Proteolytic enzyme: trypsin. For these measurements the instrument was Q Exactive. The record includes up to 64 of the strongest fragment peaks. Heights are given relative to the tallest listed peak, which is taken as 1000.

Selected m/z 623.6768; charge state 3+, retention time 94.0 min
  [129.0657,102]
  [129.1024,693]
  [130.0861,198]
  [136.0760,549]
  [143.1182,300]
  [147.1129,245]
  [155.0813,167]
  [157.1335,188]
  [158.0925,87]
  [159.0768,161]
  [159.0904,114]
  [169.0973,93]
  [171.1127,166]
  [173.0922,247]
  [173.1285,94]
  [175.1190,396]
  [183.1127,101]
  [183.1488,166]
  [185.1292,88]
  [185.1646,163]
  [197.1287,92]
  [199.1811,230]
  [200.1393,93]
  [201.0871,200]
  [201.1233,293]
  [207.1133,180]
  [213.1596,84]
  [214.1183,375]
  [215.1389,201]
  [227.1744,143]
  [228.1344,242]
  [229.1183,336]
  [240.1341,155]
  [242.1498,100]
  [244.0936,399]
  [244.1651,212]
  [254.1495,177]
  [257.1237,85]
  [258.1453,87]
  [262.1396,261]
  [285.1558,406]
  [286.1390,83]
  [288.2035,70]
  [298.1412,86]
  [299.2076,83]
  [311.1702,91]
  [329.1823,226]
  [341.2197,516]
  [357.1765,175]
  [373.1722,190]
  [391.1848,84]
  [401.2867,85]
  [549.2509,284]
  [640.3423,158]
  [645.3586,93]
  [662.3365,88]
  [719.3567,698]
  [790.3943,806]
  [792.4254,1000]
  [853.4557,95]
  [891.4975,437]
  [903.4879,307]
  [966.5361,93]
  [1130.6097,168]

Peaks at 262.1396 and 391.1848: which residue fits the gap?
Taking the difference yields 129.0452, in agreement with glutamate (E), residue mass 129.0426.

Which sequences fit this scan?
- VNAVGAQVGGLLAGLSAEDK (confident, 99%)

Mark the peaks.
y8 790.3943; y7 719.3567; y1-H2O 129.1024; internal GGLL 341.2197; b3 285.1558; b2 214.1183; y5 549.2509; y2 262.1396; y1 147.1129; internal AVG 228.1344; internal AGLS 329.1823; y1-NH3 130.0861; y3-H2O 373.1722; y12 1130.6097; b7 640.3423; internal GLS-H2O 240.1341; internal LAG 242.1498; b10 853.4557; b11 966.5361; y6 662.3365; internal GLS 258.1453; internal GAQ 257.1237; y3 391.1848

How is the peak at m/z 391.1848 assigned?
That's y3 at m/z 391.1848, in other words the last 3 residues (EDK), charge 1+.

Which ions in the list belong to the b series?
b2, b3, b7, b10 and b11.

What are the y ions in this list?
y1, y2, y3, y5, y6, y7, y8 and y12.